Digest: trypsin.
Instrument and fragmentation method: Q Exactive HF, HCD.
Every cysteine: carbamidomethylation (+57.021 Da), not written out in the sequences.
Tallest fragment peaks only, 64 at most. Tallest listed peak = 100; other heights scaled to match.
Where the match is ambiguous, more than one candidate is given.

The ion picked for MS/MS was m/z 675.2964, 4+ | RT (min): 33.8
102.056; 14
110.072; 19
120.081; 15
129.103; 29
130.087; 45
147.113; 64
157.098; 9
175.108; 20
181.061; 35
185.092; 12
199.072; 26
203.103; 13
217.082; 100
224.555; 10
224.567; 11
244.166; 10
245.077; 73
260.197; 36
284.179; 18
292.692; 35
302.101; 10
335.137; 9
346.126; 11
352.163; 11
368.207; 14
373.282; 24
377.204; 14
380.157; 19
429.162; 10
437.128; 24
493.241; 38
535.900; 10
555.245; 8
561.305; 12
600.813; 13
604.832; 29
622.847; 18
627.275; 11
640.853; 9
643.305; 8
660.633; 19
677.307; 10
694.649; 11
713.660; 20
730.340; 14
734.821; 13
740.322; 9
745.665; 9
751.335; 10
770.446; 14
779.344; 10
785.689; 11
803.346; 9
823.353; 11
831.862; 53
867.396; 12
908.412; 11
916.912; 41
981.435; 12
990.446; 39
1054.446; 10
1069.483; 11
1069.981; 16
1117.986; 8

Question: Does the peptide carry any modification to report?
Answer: No modifications to list.

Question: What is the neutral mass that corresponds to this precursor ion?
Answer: 2697.156 Da = 4 × (m/z − 1.00728).

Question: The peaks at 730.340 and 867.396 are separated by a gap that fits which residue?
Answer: Gap 137.056: histidine (H), residue mass 137.059.

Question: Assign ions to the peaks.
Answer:
m/z 102.06: imm(E)
m/z 110.07: imm(H)
m/z 120.08: imm(F)
m/z 129.10: y1-H2O
m/z 130.09: y1-NH3
m/z 147.11: y1
m/z 175.11: internal TT-CO
m/z 185.09: internal TT-H2O
m/z 203.10: internal TT
m/z 217.08: a2
m/z 245.08: b2
m/z 346.13: b3
m/z 377.20: y3
m/z 429.16: b4-H2O
m/z 535.90: y13^3
m/z 643.31: y5
m/z 660.63: y17^3
m/z 677.31: y11^2
m/z 730.34: y6
m/z 734.82: y12^2
m/z 751.34: y20^3
m/z 803.35: y13^2
m/z 823.35: y14-NH3^2
m/z 831.86: y14^2
m/z 867.40: y7
m/z 916.91: y16^2
m/z 981.44: y17-H2O^2
m/z 990.45: y17^2
m/z 1069.48: y19^2
m/z 1069.98: y19^2 iso1
m/z 1117.99: y20-NH3^2

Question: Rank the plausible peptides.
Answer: DETTNGTFGIGHDTEQQHSHETEK (almost certain)